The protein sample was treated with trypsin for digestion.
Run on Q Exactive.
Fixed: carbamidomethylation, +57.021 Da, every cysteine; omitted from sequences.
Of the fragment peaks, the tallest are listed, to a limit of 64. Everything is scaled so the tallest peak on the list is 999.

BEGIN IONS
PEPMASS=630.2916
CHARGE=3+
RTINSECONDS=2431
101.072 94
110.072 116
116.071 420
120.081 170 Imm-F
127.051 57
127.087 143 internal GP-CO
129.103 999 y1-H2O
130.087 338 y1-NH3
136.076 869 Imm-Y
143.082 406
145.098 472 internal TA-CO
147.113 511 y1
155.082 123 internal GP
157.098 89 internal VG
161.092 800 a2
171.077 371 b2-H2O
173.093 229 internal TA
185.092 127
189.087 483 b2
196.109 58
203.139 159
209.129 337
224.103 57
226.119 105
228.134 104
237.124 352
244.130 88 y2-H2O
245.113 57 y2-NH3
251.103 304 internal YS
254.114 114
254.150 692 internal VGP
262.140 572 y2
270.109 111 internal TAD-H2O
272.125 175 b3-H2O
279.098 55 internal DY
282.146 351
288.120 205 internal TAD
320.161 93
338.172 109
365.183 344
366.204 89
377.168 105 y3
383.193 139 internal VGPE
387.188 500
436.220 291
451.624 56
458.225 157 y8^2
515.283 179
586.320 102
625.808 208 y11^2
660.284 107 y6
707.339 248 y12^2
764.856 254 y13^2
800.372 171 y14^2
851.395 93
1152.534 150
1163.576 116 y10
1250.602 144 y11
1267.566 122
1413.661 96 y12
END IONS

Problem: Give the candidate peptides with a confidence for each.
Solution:
#1 TSTADYSTFRVGPEN[Deamidated]DK (0.99)